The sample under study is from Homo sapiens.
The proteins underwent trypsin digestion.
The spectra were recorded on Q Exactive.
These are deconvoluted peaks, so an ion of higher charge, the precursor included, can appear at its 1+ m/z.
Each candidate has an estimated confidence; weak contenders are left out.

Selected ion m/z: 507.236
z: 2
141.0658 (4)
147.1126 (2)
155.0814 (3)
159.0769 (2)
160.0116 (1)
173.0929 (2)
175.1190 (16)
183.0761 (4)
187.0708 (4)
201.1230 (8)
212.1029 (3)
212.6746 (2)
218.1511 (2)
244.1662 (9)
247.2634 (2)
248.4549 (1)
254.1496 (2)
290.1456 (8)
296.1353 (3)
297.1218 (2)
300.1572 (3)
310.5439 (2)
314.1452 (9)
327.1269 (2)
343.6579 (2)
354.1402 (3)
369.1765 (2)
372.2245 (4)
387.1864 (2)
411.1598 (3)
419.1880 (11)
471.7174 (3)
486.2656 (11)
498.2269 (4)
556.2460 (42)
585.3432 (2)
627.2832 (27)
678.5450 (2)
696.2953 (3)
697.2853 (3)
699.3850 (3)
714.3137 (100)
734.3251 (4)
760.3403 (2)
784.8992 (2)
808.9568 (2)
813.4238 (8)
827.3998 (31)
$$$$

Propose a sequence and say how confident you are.
ADISAHEDR (0.99)

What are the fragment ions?
a2 (159.0769), y1 (175.1190), b2 (187.0708), internal-IS (201.1230), y2 (290.1456), internal-SAH (296.1353), b3 (300.1572), y5 2+ (314.1452), b4-H2O (369.1765), b4 (387.1864), y3 (419.1880), y8 2+ (471.7174), p-H2O 2+ (498.2269), y4 (556.2460), y5 (627.2832), y6-NH3 (697.2853), y6 (714.3137), y7 (827.3998)

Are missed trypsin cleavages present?
Missed cleavages: none.